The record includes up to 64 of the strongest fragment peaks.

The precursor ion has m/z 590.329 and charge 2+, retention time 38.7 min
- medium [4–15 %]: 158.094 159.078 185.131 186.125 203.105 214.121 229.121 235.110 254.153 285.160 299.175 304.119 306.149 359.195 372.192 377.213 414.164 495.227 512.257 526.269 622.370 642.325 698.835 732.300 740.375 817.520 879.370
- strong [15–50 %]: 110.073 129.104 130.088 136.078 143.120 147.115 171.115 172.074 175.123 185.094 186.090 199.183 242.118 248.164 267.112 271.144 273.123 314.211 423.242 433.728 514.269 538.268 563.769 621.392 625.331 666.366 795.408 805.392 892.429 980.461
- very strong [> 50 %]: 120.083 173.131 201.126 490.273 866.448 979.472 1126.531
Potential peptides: {"SLLAEKDFTR": 0.99}
Cleavages seen: 7 of 9
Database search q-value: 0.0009
Species: Carnobacterium divergens
Residues whose order the peaks leave open: S1-L2, F8-T9
Annotated peaks:
120.083 imm(F)
173.131 a2+
201.126 b2+
866.448 y7+
490.273 y8++
795.408 y6+
666.366 y5+
314.211 b3+
433.728 y7++
423.242 y3+
538.268 y4+
175.123 y1+
158.094 y1-NH3+
Probable second peptide in the scan: LGTTGNVFSSYQHETK, 3+, precursor 590.30. Ions: y1+ 147.115, b2+ 171.115, y2+ 248.164, y4+ 514.269, y5+ 642.325, y6+ 805.392, y7+ 892.429, y9+ 1126.531

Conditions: Sample details: material: bacterial cells; medium: meat simulation medium; time: exponential growth phase. Enzymatic digestion was performed using trypsin. Instrument: Q Exactive HF-X (fragmentation by HCD).